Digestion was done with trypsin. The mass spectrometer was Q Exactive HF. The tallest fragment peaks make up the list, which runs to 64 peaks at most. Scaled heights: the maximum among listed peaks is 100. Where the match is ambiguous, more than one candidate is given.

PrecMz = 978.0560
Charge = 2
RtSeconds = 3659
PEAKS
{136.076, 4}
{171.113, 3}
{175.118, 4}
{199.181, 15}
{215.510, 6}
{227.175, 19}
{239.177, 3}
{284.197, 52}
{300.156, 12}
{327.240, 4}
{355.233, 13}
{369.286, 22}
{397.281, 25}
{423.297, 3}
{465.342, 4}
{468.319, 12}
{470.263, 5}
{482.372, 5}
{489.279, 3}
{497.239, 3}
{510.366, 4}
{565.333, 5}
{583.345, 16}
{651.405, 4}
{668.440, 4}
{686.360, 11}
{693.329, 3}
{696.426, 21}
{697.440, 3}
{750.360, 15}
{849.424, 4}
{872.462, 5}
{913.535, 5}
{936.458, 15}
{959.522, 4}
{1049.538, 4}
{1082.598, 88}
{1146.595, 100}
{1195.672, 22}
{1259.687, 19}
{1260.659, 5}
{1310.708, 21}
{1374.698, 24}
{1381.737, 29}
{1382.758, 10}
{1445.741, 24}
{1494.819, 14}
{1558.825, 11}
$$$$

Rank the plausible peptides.
LIGLLADLPLSVGGM[Oxidation]TVNR
Confidence in the match: very strong

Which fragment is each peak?
175.118 → y1
489.279 → y4
693.329 → y6
750.360 → y7
849.424 → y8
936.458 → y9
1049.538 → y10
1146.595 → y11
1259.687 → y12
1374.698 → y13
1445.741 → y14
1558.825 → y15
227.175 → b2
284.197 → b3
397.281 → b4
510.366 → b5
696.426 → b7
686.360 → y7-CH4SO
872.462 → y9-CH4SO
1082.598 → y11-CH4SO
1195.672 → y12-CH4SO
1310.708 → y13-CH4SO
1381.737 → y14-CH4SO
1494.819 → y15-CH4SO
199.181 → a2
369.286 → a4
482.372 → a5
171.113 → internal-IG
300.156 → internal-LAD
355.233 → internal-GLLA